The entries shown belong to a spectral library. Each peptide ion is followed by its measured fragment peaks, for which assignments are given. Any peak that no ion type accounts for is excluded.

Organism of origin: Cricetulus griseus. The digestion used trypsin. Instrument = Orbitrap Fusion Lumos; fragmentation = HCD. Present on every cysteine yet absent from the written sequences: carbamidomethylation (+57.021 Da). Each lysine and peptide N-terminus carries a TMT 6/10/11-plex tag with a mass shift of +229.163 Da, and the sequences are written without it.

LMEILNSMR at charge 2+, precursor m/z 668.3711
158.092 88 y_1-NH3
175.119 461 y_1
228.134 52 internal LN
230.170 999 cleaved tag
261.090 79 internal ME
289.132 135 y_2-NH3
315.258 255 a_1
343.254 372 b_1
374.175 150 internal MEI
376.163 76 y_3-NH3
393.191 53 y_3
474.293 272 b_2
490.207 59 y_4-NH3
507.233 61 y_4
575.343 87 a_3
603.336 841 b_3
620.317 86 y_5
659.364 59 precursor-H2O^2+
659.857 59 precursor-NH3^2+
688.422 59 a_4
716.419 618 b_4
733.400 313 y_6
829.503 329 b_5
862.443 215 y_7
943.545 234 b_6
993.485 568 y_8
1002.582 70 a_7
1012.569 94 b_7-H2O
1030.577 116 b_7
Confidence in the match: 99%